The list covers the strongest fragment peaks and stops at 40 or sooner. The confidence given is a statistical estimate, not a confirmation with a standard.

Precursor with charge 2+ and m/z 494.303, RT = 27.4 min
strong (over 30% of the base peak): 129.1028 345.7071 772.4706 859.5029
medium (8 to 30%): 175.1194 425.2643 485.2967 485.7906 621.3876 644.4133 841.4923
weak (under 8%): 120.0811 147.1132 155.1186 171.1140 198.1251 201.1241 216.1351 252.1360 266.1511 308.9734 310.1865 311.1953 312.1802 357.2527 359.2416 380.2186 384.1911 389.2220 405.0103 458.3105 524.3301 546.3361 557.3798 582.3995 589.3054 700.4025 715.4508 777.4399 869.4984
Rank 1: KSGASVVAIR
Chance of being right: 99%
Monoisotopic mass: 986.5873 Da
Protein: Heterochromatin protein 1-binding protein 3 (HP1BP3, Q5SSJ5)
Protein positions: 175-184
Neutral mass: 986.591 Da
Residues the ladder does not order: none
What each peak is: 171.1140 -> VA internal, 175.1194 -> y1, 198.1251 -> b2-H2O, 216.1351 -> b2, 359.2416 -> y3, 458.3105 -> y4, 485.2967 -> precursor-H2O 2+, 485.7906 -> precursor-NH3 2+, 557.3798 -> y5, 644.4133 -> y6, 700.4025 -> b8, 715.4508 -> y7, 772.4706 -> y8, 841.4923 -> y9-H2O, 859.5029 -> y9

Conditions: The sample comes from Homo sapiens. MS/MS fragmentation: HCD.